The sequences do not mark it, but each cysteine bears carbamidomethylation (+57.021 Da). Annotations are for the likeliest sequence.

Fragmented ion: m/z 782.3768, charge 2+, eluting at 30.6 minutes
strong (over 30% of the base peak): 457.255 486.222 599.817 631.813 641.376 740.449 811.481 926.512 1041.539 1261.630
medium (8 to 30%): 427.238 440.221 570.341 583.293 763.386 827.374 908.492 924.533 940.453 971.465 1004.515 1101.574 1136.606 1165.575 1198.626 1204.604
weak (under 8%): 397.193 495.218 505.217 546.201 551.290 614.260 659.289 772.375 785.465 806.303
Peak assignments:
m/z 457.255: y5
m/z 570.341: y6
m/z 641.376: y7
m/z 740.449: y8
m/z 806.303: b9-H2O
m/z 811.481: y9
m/z 926.512: y10
m/z 1041.539: y11
m/z 1204.604: y12
m/z 1261.630: y13
Leading candidate: GGSTGYDN(+0.98)AVALPAGGR (high, 99%)
Chemical formula: C65H102N20O25
Monoisotopic mass: 1562.7325 Da
Bonds covered: 9 of 16
Order not shown by the fragments: G1-T4, P13-R17

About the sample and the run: Species of origin: Arabidopsis thaliana. Conditions of this sample: strain: Col-0; time: 2.5 weeks growth; medium: soil, 16 hour photoperiod. Protease used: trypsin. Run on Q Exactive.